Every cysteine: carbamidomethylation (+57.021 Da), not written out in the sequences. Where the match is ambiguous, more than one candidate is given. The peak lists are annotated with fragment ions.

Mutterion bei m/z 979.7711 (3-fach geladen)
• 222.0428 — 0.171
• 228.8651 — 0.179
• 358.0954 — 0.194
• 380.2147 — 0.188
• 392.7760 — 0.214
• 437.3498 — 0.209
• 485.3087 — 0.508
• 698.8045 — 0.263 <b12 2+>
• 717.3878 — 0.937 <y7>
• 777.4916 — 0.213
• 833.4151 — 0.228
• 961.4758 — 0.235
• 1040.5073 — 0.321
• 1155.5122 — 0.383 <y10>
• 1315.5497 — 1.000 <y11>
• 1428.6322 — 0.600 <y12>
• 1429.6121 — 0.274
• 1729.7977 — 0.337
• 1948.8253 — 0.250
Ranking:
1. ENHYRPPGSPTCLLCDCYPTGSLSR (tentative, 60%)
2. something else (tentative, 40%)
Measured neutral mass: 2936.291 Da

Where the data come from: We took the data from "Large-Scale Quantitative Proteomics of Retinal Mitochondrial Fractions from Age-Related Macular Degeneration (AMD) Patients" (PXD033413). Sample: Homo sapiens. The sample: material: retinal pigment epithelium, organelle-enriched fraction; clinical group: early AMD (Minnesota Grading System stage 2). The enzyme used for digestion was trypsin. The mass spectrometer was Orbitrap Fusion Lumos.